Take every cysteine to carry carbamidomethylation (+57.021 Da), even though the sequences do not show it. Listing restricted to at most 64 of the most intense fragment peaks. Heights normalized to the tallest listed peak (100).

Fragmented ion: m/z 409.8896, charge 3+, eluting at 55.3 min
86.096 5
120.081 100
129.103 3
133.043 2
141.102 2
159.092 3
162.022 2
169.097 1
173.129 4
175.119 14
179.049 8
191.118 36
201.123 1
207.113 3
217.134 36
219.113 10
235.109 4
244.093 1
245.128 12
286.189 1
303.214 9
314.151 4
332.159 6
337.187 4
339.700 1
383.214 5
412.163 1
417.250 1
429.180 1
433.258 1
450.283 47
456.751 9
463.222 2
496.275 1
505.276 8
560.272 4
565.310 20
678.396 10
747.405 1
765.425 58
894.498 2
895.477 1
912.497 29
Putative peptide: FAPFSIDFKR
How sure: high
Formula: C60H86N14O14 | Precursor mass error: +1.8 ppm | Bond coverage: 8 of 9 | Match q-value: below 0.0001 | Protein match: alpha-glucosidase (SMACR_04391, A0A8S8ZR79) | Protein positions: 181-190 | Protein's organism: Sordaria macrospora | Neutral mass: 1226.647 Da | Residues whose order the peaks leave open: F1-A2
Ions assigned: [(86.096, "immonium L/I"), (120.081, "immonium F"), (141.102, "internal-AP-CO"), (169.097, "internal-AP"), (173.129, "internal-SI-CO"), (175.119, "y1"), (191.118, "a2"), (201.123, "internal-SI"), (207.113, "internal-FS-CO"), (217.134, "y3-NH3^2"), (219.113, "b2"), (235.109, "internal-FS"), (245.128, "internal-PF"), (286.189, "y2-NH3"), (303.214, "y2"), (314.151, "internal-PFS-H2O"), (332.159, "internal-PFS"), (337.187, "y8^3"), (339.700, "y5^2"), (383.214, "y6^2"), (433.258, "y3-NH3"), (450.283, "y3"), (456.751, "y7^2"), (463.222, "internal-FSID"), (496.275, "y8-H2O^2"), (505.276, "y8^2"), (560.272, "internal-PFSID"), (565.310, "y4"), (678.396, "y5"), (765.425, "y6"), (895.477, "y7-NH3"), (912.497, "y7")]

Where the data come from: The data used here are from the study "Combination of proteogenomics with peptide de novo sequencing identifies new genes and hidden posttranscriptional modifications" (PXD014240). Sample species: Sordaria macrospora. Sample details: strain: R19027 (wild type); genotype: wild type; genome: PRJNA391581; material: mycelium; time: 7 days; medium: BMM liquid medium; method: trypsin digestion, pH 8. The enzyme used for digestion was trypsin.